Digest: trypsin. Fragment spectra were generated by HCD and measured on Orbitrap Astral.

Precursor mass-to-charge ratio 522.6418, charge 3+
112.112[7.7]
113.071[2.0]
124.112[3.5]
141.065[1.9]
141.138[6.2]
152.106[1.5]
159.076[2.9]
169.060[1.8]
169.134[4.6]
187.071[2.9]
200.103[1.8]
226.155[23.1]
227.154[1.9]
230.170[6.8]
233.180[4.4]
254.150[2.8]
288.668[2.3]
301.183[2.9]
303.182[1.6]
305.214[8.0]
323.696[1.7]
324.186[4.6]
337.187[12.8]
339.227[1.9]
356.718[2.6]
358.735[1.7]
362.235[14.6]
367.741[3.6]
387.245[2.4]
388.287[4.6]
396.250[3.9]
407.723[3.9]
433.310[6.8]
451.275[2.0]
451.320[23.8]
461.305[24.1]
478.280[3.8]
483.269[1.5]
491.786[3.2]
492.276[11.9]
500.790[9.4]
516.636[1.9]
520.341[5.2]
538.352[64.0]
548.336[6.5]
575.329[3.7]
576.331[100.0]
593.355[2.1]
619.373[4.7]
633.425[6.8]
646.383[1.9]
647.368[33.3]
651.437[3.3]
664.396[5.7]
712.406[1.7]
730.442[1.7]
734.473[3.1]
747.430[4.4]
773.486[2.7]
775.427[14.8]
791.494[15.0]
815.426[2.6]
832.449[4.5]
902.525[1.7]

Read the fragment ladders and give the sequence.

The precursor at m/z 522.6418 with charge 3+ has a neutral mass of 1564.904 Da.

Start at 19.018 (water plus a proton) and follow the y series from the C-terminus:
y1 451.320: +432.302 = K(+304.21)
y2 538.352: +87.032 = S
y3 651.437: +113.085 = L/I
y4 734.473: +83.036 = T(-18.01)
y5 791.494: +57.021 = G
Difference between MH+ and the last y ion: 774.42 = a gap, not read here

b ions read from the N-terminal end; the starting point is a proton (1.007):
b1 362.235: +361.228 = G with the terminal +304.21
b2 461.305: +99.070 = V
b3 576.331: +115.026 = D
b4 647.368: +71.037 = A
b5 775.427: +128.059 = Q
b6 832.449: +57.022 = G

Result: [TMTpro]-GVDAQGT[Dehydrated]LSK[TMTpro], 1564.907 Da (calculated). The mass differences alone cannot distinguish L from I.

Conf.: 0.90
Assignments: 113.071 = GT[Dehydrated]-CO internal | 141.065 = GT[Dehydrated] internal | 159.076 = DA-CO internal | 187.071 = DA internal | 200.103 = AQ internal | 254.150 = GT[Dehydrated]L internal | 305.214 = tag ion | 358.735 = y4-H2O++ | 362.235 = b1 | 367.741 = y4++ | 387.245 = y5-H2O++ | 396.250 = y5++ | 433.310 = a2 | 451.275 = y6-H2O++ | 451.320 = y1 | 461.305 = b2 | 516.636 = precursor-H2O+++ | 520.341 = y2-H2O | 538.352 = y2 | 548.336 = a3 | 576.331 = b3 | 619.373 = a4 | 633.425 = y3-H2O | 647.368 = b4 | 651.437 = y3 | 734.473 = y4 | 747.430 = a5 | 773.486 = y5-H2O | 775.427 = b5 | 791.494 = y5 | 815.426 = b6-NH3 | 832.449 = b6 | 902.525 = y6-NH3